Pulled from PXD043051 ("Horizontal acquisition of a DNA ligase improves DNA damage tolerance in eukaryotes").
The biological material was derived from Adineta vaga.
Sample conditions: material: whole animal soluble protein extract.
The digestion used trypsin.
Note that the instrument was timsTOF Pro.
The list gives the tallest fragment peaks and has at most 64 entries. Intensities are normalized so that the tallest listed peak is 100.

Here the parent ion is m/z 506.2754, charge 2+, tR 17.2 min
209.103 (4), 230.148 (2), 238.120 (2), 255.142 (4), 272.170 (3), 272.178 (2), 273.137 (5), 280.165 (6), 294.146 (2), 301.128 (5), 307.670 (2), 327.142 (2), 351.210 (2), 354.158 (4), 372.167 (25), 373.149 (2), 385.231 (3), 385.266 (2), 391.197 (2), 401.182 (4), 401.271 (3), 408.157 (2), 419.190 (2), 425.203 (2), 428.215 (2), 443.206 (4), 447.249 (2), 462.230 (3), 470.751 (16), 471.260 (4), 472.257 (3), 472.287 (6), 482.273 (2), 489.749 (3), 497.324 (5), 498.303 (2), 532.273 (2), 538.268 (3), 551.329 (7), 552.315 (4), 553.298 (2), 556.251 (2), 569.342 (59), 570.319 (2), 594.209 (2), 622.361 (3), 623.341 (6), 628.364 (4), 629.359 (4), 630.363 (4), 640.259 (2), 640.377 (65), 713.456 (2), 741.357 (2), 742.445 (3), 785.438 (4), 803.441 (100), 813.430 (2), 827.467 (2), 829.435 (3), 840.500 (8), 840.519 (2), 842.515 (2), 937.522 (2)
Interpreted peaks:
  803.441 y7
  640.377 y6
  569.342 y5
  372.167 b3
  470.751 y8^2
  551.329 y5-H2O
  623.341 y6-NH3
  472.287 y4
  301.128 internal HY
  443.206 b4
  354.158 b3-H2O
  552.315 y5-NH3
  785.438 y7-H2O
  209.103 b2
  255.142 y2-NH3
  622.361 y6-H2O
  272.170 y2
  419.190 internal YAPS
Leading candidate: AHYAPSIPR
Probability correct: 99%
Calculated mass: 1010.5298 Da; Intensity explained: 72%; Bonds covered: 6 of 8; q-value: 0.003; Residues whose order the peaks leave open: S6-I7, P8-R9